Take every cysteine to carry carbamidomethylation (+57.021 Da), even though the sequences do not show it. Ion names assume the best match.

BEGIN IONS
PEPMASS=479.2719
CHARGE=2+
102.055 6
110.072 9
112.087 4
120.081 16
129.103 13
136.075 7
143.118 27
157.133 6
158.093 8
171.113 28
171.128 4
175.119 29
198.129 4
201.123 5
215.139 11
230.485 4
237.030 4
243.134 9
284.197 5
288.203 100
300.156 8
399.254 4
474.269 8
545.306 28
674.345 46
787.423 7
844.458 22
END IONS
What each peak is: 288.203 = y2 | 674.345 = y6 | 175.119 = y1 | 545.306 = y5 | 171.113 = b2 | 143.118 = a2 | 844.458 = y8 | 215.139 = int(IE-28) | 243.134 = int(IE) | 158.093 = y1-17 | 300.156 = int(GIE) | 474.269 = y4 | 787.423 = y7 | 102.055 = imm E | 284.197 = b3 | 112.087 = imm R-17
Top hit: LGIEAADLR
Chance of being right: 0.99
Modifications: none | Calculated monoisotopic mass: 956.5291 Da | Error: +0.2 ppm | Bond coverage: 7 of 8 | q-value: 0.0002 | Source protein: ABC transporter ATP-binding protein (H16_A2502, Q0K8T1) | Species: Cupriavidus necator | Measured neutral mass: 956.529 Da | Order not shown by the fragments: A6-D7

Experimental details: The sample comes from Cupriavidus necator H16. Conditions of this sample: strain: Re2058/pCB113 (derived from H16); material: promoter pull-down eluate from crude protein extract; medium: mineral salts medium with canola oil and urea; treatment: promoter DNA pull-down. Proteins were proteolysed with trypsin. Measured on Q Exactive HF. Processing: isotope clusters collapsed and converted to charge 1; other peaks left as measured.